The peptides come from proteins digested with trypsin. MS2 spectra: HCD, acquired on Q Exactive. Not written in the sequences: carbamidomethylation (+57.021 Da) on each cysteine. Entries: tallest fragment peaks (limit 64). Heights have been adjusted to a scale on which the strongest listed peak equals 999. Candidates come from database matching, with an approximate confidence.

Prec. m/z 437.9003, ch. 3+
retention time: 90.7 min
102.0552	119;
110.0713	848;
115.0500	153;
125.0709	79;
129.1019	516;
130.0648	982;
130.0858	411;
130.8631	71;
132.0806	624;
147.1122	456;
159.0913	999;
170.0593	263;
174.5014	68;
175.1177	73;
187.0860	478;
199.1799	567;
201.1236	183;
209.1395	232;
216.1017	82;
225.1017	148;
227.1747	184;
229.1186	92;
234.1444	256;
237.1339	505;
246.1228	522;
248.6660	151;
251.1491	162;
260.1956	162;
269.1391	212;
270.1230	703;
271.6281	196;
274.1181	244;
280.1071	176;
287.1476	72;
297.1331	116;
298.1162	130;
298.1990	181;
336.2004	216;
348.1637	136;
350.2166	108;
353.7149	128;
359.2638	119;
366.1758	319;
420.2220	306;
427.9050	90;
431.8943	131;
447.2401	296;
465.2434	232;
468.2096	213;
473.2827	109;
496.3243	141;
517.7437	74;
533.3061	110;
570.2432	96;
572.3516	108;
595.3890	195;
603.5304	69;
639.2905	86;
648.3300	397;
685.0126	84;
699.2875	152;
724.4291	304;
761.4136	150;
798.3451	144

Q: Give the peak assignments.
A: 102.0552 = immonium E | 110.0713 = immonium H | 129.1019 = y1-H2O+ | 130.0858 = y1-NH3+ | 147.1122 = y1+ | 159.0913 = immonium W | 248.6660 = y4++ | 260.1956 = y2+ | 287.1476 = a2+ | 297.1331 = b2-H2O+ | 298.1162 = b2-NH3+ | 298.1990 = y5++ | 336.2004 = int. VHV | 348.1637 = int. EVH-H2O | 350.2166 = int. HVI | 353.7149 = y6-H2O++ | 359.2638 = y3+ | 366.1758 = int. EVH | 431.8943 = parent-H2O+++ | 465.2434 = int. EVHV | 468.2096 = b7-H2O++ | 496.3243 = y4+ | 517.7437 = b8-H2O++ | 570.2432 = b4-H2O+ | 595.3890 = y5+ | 699.2875 = b5-H2O+ | 724.4291 = y6+

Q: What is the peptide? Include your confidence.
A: QWSWEVHVIK [0.99]

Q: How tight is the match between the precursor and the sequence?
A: We calculate m/z 437.8997, so the error is +1.5 ppm.

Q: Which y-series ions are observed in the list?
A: y1, y2, y3, y4, y5 and y6.

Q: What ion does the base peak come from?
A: m/z 159.0913, ion immonium W, the immonium ion of tryptophan.